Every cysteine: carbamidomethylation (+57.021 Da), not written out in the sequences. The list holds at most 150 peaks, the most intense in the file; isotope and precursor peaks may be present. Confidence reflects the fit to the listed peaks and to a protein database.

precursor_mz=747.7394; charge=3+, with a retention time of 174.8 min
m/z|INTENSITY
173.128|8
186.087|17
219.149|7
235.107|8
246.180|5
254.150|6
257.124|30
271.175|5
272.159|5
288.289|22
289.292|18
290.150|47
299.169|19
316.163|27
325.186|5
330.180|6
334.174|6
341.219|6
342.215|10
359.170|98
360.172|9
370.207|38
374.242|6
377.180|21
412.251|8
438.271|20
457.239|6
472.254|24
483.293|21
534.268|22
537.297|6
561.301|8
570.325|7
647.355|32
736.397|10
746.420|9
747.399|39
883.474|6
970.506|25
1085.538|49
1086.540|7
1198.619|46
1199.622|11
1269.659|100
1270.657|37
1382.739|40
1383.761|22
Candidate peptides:
1) [Carbamyl]-VFSLAANLIAIDSHVLCGAVK, probability 0.90
Modifications: carbamylation on the N-terminus; Theoretical neutral mass: 2240.1987 Da; Bonds covered: 13 of 20; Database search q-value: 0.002; Observed mass: 2240.196 Da; Order taken from the database: V1-F2, L4-A5, A6-L8, H14-V15, G18-A19, V20-K21
Fragment ions: 186.087 internal-AN, 235.107 internal-FS, 246.180 y2, 254.150 internal-SLA-H2O, 257.124 internal-AAN, 272.159 internal-SLA, 290.150 b2, 299.169 internal-ANL, 341.219 internal-NLI, 359.170 b3-H2O, 360.172 b3-H2O M+1, 370.207 internal-LAAN, 374.242 y4, 377.180 b3, 412.251 internal-ANLI, 472.254 b4-H2O, 534.268 y5, 561.301 b5, 647.355 y6, 883.474 y8, 970.506 y9, 1085.538 y10, 1086.540 y10 M+1, 1198.619 y11, 1199.622 y11 M+1, 1269.659 y12, 1270.657 y12 M+1, 1382.739 y13

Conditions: The digestion used trypsin. Spectrometer: Q Exactive Plus.